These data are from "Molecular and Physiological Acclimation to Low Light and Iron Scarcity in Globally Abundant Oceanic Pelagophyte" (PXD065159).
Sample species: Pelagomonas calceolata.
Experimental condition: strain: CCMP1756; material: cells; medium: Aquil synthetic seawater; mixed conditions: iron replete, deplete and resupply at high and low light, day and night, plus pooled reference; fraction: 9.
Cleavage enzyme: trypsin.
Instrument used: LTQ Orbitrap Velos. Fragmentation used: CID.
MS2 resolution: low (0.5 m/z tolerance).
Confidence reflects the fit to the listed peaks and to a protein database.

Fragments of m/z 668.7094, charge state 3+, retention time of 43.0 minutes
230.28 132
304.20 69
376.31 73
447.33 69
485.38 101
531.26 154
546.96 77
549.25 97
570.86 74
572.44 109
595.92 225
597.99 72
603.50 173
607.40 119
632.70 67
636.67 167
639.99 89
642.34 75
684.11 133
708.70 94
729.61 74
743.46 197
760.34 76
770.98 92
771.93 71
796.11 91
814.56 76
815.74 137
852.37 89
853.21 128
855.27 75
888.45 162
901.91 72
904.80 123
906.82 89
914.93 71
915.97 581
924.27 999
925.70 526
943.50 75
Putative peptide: (tmt)-ALASLEEK(tmt)NAGSAER (0.99)
Chemical formula: C79[13C]8H148N22[15N]2O29; Precursor mass error: +0.5 ppm; Matched intensity: 33%; Protein match: PA domain-containing protein (PECAL_2P22660, A0A8J2SEN6); Protein positions: 543-557; Taxon: Pelagomonas calceolata; Observed mass: 2003.106 Da; Order taken from the database: L5-E6, K8-A10, G11-S12
Identified fragments:
y2+ 304.20
b3+ 485.38
y8++ or y13+++ 531.26
b4+ 572.44
y9++ 595.92
b10++ 743.46
y12++ 760.34
y13++ 796.11
b6+ 814.56
b12++ 815.74
y14++ 852.37
b14++ 915.97
b7+ 943.50